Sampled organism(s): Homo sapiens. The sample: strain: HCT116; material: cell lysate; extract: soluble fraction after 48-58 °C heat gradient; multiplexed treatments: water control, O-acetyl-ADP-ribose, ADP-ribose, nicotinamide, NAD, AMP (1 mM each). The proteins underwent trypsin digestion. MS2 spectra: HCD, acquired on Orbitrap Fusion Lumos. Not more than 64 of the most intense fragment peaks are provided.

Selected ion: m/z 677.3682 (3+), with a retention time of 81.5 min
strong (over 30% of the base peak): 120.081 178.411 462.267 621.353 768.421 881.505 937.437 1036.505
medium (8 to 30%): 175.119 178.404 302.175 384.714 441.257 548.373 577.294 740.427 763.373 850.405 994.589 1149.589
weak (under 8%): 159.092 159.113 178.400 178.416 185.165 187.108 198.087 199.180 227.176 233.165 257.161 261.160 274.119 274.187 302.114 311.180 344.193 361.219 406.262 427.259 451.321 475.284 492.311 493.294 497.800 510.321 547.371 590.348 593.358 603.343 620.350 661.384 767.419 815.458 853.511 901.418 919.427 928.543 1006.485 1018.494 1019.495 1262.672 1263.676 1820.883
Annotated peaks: 120.081: imm. F, 159.092: imm. W, 159.113: VS-CO internal, 175.119: y(1), 187.108: VS internal, 199.180: LL-CO internal, 227.176: LL internal, 233.165: FL-CO internal, 257.161: y(2)-NH3, 261.160: FL internal, 274.119: SW internal, 274.187: y(2), 302.114: WD internal, 344.193: y(3)-NH3, 361.219: y(3), 406.262: b(1), 462.267: y(4), 475.284: b(2)-H2O, 493.294: b(2), 577.294: y(5), 593.358: a(3), 603.343: b(3)-H2O, 621.353: b(3), 740.427: a(4), 763.373: y(6), 768.421: b(4), 850.405: y(7), 853.511: a(5), 881.505: b(5), 919.427: y(8)-H2O, 937.437: y(8), 994.589: b(6), 1018.494: y(9)-H2O, 1019.495: y(9)-H2O M+1, 1036.505: y(9), 1149.589: y(10), 1262.672: y(11), 1263.676: y(11) M+1
Suggested sequence: (tmtpro)-TSQFLLVSSWDTSVR
Match probability: 0.99
Modifications: a TMTpro tag on the N-terminus; Elemental formula: C85[13C]7H145N21[15N]2O28; Theoretical neutral mass: 2029.0805 Da; Intensity explained: 78%; Backbone bonds with an ion: 14 of 14; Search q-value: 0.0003; Protein: Mitotic checkpoint protein BUB3 (BUB3, O43684); Cleavage: one end was not made by the enzyme; Residues the ladder does not order: none